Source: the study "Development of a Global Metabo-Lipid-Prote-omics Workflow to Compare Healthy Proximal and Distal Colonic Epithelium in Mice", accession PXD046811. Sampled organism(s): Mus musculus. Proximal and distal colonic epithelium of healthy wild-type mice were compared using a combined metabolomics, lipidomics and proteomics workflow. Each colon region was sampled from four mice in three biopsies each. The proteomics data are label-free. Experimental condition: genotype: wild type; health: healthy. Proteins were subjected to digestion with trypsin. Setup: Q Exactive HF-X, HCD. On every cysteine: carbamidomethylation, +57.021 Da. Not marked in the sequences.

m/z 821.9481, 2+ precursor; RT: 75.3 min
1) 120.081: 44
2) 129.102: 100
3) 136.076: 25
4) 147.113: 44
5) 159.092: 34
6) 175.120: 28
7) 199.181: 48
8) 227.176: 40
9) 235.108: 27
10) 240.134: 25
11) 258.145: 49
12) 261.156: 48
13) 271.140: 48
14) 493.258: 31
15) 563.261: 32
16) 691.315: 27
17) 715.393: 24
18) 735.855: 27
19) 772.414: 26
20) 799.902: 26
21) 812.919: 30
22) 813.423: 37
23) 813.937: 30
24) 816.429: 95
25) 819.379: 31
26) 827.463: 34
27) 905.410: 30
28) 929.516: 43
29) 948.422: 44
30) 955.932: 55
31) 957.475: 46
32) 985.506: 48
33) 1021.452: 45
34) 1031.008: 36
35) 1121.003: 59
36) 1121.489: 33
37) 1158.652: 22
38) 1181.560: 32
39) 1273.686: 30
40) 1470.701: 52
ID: VNGVDTKLPVMLDGGK
Probability correct: 0.99
Elemental formula: C71H123N19O23S; Calculated monoisotopic mass: 1641.8760 Da; Explained intensity: 32%; Cleavages seen: 9 of 15; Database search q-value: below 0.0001; Taxon: Mus musculus
Interpreted peaks:
129.10 y(1)-H2O
147.11 y(1)
261.16 y(3)
271.14 b(3)
715.39 y(14) 2+
772.41 y(15) 2+
816.43 y(8)
827.46 b(8)
929.52 y(9)
1158.65 y(11)
1273.69 y(12)